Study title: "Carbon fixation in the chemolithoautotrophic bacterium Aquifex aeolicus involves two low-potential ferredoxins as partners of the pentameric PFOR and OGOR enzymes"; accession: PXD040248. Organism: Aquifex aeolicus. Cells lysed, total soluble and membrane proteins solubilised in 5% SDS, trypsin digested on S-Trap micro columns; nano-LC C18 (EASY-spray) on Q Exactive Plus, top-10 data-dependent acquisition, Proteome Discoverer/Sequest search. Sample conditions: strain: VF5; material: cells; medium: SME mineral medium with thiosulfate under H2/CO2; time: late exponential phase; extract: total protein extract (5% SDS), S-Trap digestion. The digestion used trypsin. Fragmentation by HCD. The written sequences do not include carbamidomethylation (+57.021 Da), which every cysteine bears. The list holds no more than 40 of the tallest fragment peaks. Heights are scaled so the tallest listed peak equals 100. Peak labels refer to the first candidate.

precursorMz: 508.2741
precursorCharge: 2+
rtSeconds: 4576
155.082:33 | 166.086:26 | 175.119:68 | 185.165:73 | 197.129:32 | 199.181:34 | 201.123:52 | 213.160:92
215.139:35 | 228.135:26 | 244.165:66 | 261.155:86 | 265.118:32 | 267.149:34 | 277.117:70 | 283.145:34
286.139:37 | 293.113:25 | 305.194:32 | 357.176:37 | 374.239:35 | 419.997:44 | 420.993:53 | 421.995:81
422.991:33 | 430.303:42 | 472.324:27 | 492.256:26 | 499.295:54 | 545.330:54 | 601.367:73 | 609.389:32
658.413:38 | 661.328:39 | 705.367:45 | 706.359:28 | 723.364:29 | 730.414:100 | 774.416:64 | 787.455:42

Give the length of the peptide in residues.
Peptide length = 9 residues.

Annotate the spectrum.
244.165 y4 2+
261.155 y2
286.139 b3
357.176 IEN internal
374.239 y3
601.367 y5
730.414 y6

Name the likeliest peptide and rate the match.
- GDIENLINK | near certain, 99%
Probably mixed in: NNELDLGIK (2+, m/z 508.27): y4 430.303, y5 545.330, y6 658.413, y7 787.455